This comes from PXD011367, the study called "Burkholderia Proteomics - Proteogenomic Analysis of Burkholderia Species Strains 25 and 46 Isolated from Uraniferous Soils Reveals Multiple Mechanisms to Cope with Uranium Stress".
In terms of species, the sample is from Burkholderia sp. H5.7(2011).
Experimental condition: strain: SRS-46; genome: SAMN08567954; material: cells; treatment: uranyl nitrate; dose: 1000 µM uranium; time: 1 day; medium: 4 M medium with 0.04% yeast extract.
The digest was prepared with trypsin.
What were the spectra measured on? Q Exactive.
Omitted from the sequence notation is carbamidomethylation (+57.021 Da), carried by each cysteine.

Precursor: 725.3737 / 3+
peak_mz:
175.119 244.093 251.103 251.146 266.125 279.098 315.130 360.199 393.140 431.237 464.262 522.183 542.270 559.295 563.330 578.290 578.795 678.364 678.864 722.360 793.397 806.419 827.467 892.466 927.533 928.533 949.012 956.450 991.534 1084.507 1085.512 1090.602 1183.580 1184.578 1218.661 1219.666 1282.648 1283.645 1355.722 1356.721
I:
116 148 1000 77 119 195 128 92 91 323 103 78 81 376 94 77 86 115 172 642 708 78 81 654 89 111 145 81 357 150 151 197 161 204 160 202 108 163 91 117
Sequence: DYNEALIHQVVVAYQANAR - 0.99
Monoisotopic mass: 2173.0916 Da
Precursor error: +3.5 ppm
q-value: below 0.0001
Neutral mass: 2173.099 Da
What each peak is: a2 at 251.103, y7 at 793.397, y8 at 892.466, y6 at 722.360, y5 at 559.295, y9 at 991.534, y4 at 431.237, b10 isotope at 1184.578, y11 isotope at 1219.666, y10 at 1090.602, b2 at 279.098, y12++ isotope at 678.864, b11 isotope at 1283.645, b10 at 1183.580, y11 at 1218.661, b9 isotope at 1085.512, b9 at 1084.507, internal NE at 244.093, internal NEA at 315.130, internal HQ at 266.125, y12 isotope at 1356.721, y1 at 175.119, y12++ at 678.364, b11 at 1282.648, internal HQVV at 464.262, y3 at 360.199, b3 at 393.140, y12 at 1355.722, y5-NH3 at 542.270, b8 at 956.450, b4 at 522.183